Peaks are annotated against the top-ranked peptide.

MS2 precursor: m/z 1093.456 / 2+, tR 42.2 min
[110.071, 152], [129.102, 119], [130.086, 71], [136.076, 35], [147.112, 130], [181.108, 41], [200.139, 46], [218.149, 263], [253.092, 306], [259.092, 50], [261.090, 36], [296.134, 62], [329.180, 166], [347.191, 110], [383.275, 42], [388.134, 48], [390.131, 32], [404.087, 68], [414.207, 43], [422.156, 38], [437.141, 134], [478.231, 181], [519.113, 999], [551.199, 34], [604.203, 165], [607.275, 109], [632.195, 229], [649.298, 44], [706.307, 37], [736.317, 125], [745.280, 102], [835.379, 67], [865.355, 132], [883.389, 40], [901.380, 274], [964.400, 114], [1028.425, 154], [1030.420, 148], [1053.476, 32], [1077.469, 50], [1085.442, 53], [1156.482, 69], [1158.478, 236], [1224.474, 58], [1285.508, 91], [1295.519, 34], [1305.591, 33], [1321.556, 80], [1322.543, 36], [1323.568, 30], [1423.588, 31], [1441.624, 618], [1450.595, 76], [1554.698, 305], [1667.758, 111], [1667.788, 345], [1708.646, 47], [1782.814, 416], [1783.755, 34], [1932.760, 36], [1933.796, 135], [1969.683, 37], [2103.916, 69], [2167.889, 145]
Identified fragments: [(147.112, "y1+ +K"), (218.149, "y2+ +A"), (347.191, "y3+ +E"), (478.231, "y4+ +M"), (607.275, "y5+ +E"), (736.317, "y6+ +E"), (865.355, "y7+ +E"), (1028.425, "y8+ +Y"), (1156.482, "y9+ +Q"), (1285.508, "y10+ +E"), (1441.624, "y11+ +R"), (1554.698, "y12+ +L"), (1667.788, "y13+ +L"), (1782.814, "y14+ +D"), (1933.796, "y15+ +C(triox)"), (253.092, "b2+ +HD"), (404.087, "b3+ +C(triox)"), (519.113, "b4+ +D"), (632.195, "b5+ +L"), (745.280, "b6+ +L"), (901.380, "b7+ +R"), (1030.420, "b8+ +E"), (1158.478, "b9+ +Q"), (1321.556, "b10+ +Y"), (1450.595, "b11+ +E"), (129.102, "y1-H2O+"), (130.086, "y1-NH3+"), (200.139, "y2-H2O+"), (329.180, "y3-H2O+"), (604.203, "a5+"), (259.092, "internal-EE"), (261.090, "internal-EM"), (383.275, "internal-LLR"), (388.134, "internal-EEE"), (390.131, "internal-EEM"), (414.207, "internal-REQ"), (422.156, "internal-YEE"), (551.199, "internal-YEEE"), (110.071, "immonium H"), (136.076, "immonium Y")]
Call: HDC(triox)DLLREQYEEEMEAK
Confidence in the match: 0.90
Chemical formula: C88H136N24O37S2 | Bonds covered: 15 of 16 | Protein's organism: Mus musculus | Measured neutral mass: 2184.897 Da | Order taken from the database: H1-D2

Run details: The sample derives from Mus musculus. The study characterises a CRISPR-edited mouse carrying the titin A178D missense variant, which is linked to non-compaction and dilated cardiomyopathy, to find the disease mechanism. Unsupervised proteomics compared hearts from wild-type and homozygous A178D littermates, with the myofilament and cytoplasmic protein fractions analysed separately. Digestion of the proteins employed trypsin. MS/MS acquired on Q Exactive.